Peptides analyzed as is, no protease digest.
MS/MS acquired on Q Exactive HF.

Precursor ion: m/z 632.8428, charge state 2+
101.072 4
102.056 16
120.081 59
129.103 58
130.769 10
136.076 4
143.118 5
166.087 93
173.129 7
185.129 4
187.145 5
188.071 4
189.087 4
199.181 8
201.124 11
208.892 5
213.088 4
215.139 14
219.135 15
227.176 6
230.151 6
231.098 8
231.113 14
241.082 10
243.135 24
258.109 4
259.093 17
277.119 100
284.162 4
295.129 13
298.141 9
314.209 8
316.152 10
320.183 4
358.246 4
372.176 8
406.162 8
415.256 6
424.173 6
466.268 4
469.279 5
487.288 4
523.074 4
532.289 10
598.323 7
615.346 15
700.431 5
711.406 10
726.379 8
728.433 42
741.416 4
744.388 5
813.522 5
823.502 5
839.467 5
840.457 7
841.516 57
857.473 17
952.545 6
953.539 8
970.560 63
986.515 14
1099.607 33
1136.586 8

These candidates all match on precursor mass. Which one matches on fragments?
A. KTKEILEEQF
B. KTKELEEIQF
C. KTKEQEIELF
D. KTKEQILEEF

The answer is KTKEQILEEF, option D.

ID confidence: 99%
Fragment matches: {"277.119": "y2-18", "166.087": "y1", "970.560": "b8", "120.081": "imm F", "841.516": "b7", "728.433": "b6", "1099.607": "b9", "243.135": "internal LE", "259.093": "internal EE", "102.056": "imm E", "615.346": "b5", "215.139": "internal LE-28", "295.129": "y2", "711.406": "b6-17", "241.082": "internal EE-18", "406.162": "y3-18", "1136.586": "y9", "372.176": "internal LEE", "231.098": "internal EE-28", "953.539": "b8-17", "199.181": "internal IL-28", "598.323": "b5-17", "230.151": "b2", "227.176": "internal IL", "424.173": "y3", "952.545": "b8-18", "813.522": "a7", "823.502": "b7-18", "469.279": "b4-18", "358.246": "b3", "101.072": "imm Q", "258.109": "internal EQ", "487.288": "b4"}